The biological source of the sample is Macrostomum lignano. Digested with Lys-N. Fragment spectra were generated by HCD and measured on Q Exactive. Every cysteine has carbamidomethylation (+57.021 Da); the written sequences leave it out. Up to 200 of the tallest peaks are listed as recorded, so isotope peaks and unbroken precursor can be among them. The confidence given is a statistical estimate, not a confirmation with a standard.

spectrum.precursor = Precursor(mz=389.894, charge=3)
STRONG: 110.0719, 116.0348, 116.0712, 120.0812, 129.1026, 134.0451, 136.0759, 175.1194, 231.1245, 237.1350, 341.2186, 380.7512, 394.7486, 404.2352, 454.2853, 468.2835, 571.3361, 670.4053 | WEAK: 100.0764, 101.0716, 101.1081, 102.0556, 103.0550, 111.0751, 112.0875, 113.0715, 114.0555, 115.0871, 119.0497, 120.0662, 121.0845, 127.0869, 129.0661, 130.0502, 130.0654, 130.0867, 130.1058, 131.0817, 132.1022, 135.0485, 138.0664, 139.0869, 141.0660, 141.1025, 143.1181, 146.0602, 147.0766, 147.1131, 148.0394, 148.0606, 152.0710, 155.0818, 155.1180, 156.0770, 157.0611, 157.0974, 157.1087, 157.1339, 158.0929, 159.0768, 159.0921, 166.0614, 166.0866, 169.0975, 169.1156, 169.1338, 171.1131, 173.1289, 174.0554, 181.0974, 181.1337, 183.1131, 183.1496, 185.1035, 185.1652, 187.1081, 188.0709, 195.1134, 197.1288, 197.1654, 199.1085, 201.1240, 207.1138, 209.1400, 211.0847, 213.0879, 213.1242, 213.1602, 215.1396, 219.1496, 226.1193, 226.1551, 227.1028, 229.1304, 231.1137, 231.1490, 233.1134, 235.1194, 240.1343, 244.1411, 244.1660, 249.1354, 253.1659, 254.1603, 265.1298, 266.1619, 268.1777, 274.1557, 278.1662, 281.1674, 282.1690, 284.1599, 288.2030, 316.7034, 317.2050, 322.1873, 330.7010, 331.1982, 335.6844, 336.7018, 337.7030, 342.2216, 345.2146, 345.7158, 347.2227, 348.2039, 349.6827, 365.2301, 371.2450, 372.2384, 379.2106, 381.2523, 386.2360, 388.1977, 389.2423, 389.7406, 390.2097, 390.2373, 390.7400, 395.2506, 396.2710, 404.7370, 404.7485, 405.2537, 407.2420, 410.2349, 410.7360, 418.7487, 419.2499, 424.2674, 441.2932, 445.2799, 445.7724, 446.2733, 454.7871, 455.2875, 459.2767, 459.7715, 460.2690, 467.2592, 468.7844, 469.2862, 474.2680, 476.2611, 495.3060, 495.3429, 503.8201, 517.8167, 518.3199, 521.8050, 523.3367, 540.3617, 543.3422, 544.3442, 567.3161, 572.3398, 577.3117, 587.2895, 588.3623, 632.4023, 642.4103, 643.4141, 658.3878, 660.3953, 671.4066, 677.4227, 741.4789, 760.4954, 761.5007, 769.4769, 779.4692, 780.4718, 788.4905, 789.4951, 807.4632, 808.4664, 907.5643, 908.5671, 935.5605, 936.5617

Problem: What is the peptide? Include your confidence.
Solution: KHVPRAVFVD (0.99)

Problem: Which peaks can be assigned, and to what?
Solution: a1 (101.1081), H immonium (110.0719), H immonium+i (111.0751), R-NH3 immonium (112.0875), y1-H2O (116.0348), F immonium (120.0812), F immonium+i (121.0845), y1 (134.0451), y1+i (135.0485), y2 (233.1134), b2-NH3 (249.1354), b2 (266.1619), b6-NH3(2+) (336.7018), b6(2+) (345.2146), b6(2+)+i (345.7158), b3-H2O (347.2227), b3-NH3 (348.2039), b3 (365.2301), b7-NH3(2+) (386.2360), b7(2+) (394.7486), b7(2+)+i (395.2506), internal VPRA (424.2674), b8-H2O(2+) (459.2767), b8-NH3(2+) (459.7715), b8-NH3(2+)+i (460.2690), b8(2+) (468.2835), b8(2+)+i (468.7844), b8(2+)+2i (469.2862), b9(2+) (517.8167), b9(2+)+i (518.3199), internal PRAVF (571.3361), internal PRAVF+i (572.3398), internal PRAVFV (670.4053), internal PRAVFV+i (671.4066), a7 (760.4954), a7+i (761.5007), b7 (788.4905), b7+i (789.4951), a8 (907.5643), a8+i (908.5671), b8 (935.5605), b8+i (936.5617)

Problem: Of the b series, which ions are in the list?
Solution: b2, b3, b6, b7, b8 and b9.

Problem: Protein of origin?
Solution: Reverse transcriptase domain-containing protein (A0A1I8IEM9), residues 1196 to 1205; the same sequence is also encoded elsewhere (other genes: 15).